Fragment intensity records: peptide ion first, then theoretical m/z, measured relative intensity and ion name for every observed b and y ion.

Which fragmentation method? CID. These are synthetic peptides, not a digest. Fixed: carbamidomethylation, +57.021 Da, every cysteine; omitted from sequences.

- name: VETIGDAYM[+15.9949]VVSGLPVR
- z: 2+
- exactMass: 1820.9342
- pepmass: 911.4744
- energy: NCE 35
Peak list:
274.1874(2) [y2]
330.1660(36) [b3]
371.2401(904) [y3]
443.2500(23) [b4]
484.3242(164) [y4]
487.2786(4) [y9++]
500.2715(35) [b5]
541.3456(475) [y5]
604.3288(8) [y11++]
615.2985(48) [b6]
628.3777(999) [y6]
661.8423(14) [y12++]
686.3356(77) [b7]
727.4461(286) [y7]
797.4189(432) [y15++]
826.5145(226) [y8]
849.3989(114) [b8]
861.9402(28) [y16++]
973.5499(311) [y9]
996.4343(71) [b9]
1095.5027(116) [b10]
1136.6133(345) [y10]
1194.5710(415) [b11]
1207.6504(158) [y11]
1281.6031(185) [b12]
1322.6772(179) [y12]
1338.6246(76) [b13]
1379.6987(416) [y13]
1451.7086(719) [b14]
1492.7828(34) [y14]
1593.8304(21) [y15]
1647.8298(138) [b16]
END

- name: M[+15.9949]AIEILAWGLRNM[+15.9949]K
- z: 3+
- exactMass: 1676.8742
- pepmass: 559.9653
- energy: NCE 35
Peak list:
219.0798(91) [b2]
282.6497(9) [y4++]
294.1482(4) [y2]
332.1638(170) [b3]
339.1918(13) [y5++]
367.7025(35) [y6++]
408.1911(19) [y3]
460.7422(100) [y7++]
461.2065(100) [b4]
496.2607(127) [y8++]
552.8028(160) [y9++]
564.2922(3) [y4]
574.2905(13) [b5]
609.3448(210) [y10++]
635.8525(8) [b11++]
673.8661(999) [y11++]
677.3763(7) [y5]
687.3746(15) [b6]
730.4081(994) [y12++]
734.3978(154) [y6]
758.4117(15) [b7]
765.9267(224) [y13++]
766.3916(224) [b13++]
920.4771(35) [y7]
944.4910(5) [b8]
991.5142(3) [y8]
1001.5125(2) [b9]
1270.6976(1) [b11]
1384.7406(1) [b12]
END

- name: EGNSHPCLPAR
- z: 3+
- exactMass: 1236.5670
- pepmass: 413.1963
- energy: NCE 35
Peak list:
172.1080(173) [y3++]
175.1190(93) [y1]
187.0713(94) [b2]
228.6501(18) [y4++]
246.1561(76) [y2]
263.1062(85) [b5++]
301.1143(144) [b3]
308.6654(13) [y5++]
343.2088(999) [y3]
357.1918(830) [y6++]
388.1463(55) [b4]
391.6479(172) [b7++]
425.7213(283) [y7++]
448.1900(24) [b8++]
456.2929(333) [y4]
469.2373(237) [y8++]
526.2587(319) [y9++]
532.2349(99) [b10++]
554.7695(58) [y10++]
616.3235(21) [y5]
622.2579(7) [b6]
713.3763(18) [y6]
END